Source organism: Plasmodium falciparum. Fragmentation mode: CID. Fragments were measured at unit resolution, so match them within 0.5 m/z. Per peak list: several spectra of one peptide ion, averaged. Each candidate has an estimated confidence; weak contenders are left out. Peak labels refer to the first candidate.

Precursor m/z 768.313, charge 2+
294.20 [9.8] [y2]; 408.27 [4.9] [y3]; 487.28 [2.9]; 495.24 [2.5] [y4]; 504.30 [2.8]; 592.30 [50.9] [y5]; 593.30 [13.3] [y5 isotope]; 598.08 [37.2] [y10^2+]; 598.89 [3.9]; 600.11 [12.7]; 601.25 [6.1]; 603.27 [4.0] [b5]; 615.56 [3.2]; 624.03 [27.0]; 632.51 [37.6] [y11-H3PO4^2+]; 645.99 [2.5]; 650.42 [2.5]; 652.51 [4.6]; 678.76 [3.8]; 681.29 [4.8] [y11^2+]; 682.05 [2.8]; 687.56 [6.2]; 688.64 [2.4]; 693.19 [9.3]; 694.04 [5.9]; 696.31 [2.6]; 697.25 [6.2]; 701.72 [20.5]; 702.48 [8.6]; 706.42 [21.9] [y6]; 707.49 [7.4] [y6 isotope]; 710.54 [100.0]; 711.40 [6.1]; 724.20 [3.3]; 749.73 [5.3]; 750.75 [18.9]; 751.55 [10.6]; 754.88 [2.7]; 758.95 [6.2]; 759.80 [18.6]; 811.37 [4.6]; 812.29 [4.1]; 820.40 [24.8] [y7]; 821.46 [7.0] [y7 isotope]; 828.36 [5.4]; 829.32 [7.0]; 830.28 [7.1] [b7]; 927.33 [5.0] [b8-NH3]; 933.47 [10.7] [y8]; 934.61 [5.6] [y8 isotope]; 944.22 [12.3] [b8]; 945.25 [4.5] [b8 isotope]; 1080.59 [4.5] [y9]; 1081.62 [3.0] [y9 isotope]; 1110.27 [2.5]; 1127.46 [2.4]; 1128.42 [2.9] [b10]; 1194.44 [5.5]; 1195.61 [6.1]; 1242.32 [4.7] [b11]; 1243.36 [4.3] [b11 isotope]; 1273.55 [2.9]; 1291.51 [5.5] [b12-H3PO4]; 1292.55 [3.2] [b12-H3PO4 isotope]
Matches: {"SSS(ph)NM(ox)INNPSNFK": "75%", "S(ph)SSNM(ox)INNPSNFK": "15%", "SS(ph)SNM(ox)INNPSNFK": "5%"}
The site of the modification is ambiguous.